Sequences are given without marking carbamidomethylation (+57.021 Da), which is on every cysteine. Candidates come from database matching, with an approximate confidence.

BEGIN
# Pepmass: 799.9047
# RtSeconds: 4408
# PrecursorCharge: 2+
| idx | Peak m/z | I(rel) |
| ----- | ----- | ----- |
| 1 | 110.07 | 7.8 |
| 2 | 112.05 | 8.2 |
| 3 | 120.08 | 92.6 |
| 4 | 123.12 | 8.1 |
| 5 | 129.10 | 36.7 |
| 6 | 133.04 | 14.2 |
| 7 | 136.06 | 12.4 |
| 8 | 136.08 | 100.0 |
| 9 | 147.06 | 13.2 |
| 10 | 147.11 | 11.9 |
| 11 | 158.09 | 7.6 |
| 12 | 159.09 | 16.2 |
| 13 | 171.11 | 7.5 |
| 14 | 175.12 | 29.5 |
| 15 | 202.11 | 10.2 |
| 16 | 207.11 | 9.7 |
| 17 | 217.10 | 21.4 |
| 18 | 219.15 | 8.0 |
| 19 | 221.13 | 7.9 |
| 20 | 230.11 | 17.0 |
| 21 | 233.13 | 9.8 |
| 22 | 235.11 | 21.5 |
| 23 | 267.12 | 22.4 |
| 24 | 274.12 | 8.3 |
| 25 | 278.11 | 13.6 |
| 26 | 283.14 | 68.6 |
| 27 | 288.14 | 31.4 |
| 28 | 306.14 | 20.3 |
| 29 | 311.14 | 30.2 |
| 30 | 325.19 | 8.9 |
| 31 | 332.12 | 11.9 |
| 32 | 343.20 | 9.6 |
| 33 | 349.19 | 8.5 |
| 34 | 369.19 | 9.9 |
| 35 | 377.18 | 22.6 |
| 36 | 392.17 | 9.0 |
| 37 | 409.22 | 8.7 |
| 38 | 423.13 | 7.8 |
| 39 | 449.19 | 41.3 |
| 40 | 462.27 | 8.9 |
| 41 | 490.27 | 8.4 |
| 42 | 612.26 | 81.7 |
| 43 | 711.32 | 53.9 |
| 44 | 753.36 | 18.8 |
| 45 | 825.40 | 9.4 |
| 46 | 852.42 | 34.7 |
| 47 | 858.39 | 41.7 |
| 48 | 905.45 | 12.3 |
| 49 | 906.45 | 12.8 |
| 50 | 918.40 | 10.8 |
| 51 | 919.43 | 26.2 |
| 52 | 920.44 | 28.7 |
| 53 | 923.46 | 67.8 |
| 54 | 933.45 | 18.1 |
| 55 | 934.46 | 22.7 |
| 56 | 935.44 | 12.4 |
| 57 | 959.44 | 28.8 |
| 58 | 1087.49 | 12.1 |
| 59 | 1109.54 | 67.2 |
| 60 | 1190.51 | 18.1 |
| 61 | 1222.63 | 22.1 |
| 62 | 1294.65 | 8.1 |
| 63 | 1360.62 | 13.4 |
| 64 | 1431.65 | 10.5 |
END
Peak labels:
- y1 +R, 175.12
- y3 +AY, 409.22
- y6 +NTE, 753.36
- y7 +V, 852.42
- y8 +A, 923.46
- y9 +W, 1109.54
- y10 +L, 1222.63
- b2 +FS, 235.11
- b3 +A, 306.14
- b4 +A, 377.18
- b5 +L, 490.27
- y1-NH3, 158.09
- y8-H2O, 905.45
- b2-H2O, 217.10
- b3-H2O, 288.14
- a2, 207.11
- a4, 349.19
- a5, 462.27
- int(AV), 171.11
- int(SAA), 230.11
- int(SAAL), 343.20
- F immonium, 120.08
- Y immonium, 136.08
- W immonium, 159.09
- y8-H2O isotope, 906.45
Best match: FSAALWAVNTEAYR
Confidence: secure
Elemental formula: C74H107N19O21
Calculated monoisotopic mass: 1597.7889 Da
Share of listed intensity explained: 47%
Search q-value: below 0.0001
Source protein: Alkylhydroperoxidase (Esi_0003_0065, D7FVW0)
Residues: 82-95
Observed mass: 1597.795 Da
Stretches of unproven order: F1-S2, N9-E11, A12-Y13

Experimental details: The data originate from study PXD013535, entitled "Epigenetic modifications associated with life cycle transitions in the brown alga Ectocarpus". The specimen is from Ectocarpus siliculosus. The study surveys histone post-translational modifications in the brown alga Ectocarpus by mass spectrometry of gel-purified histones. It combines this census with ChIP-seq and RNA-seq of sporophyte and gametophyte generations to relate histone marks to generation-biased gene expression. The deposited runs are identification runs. Conditions of this sample: strain: Ec32; material: histones from isolated nuclei; extract: acid-extracted histones, SDS-PAGE gel band, protease digest. Digestion was done with trypsin. Data were collected with HCD fragmentation on Q Exactive HF-X.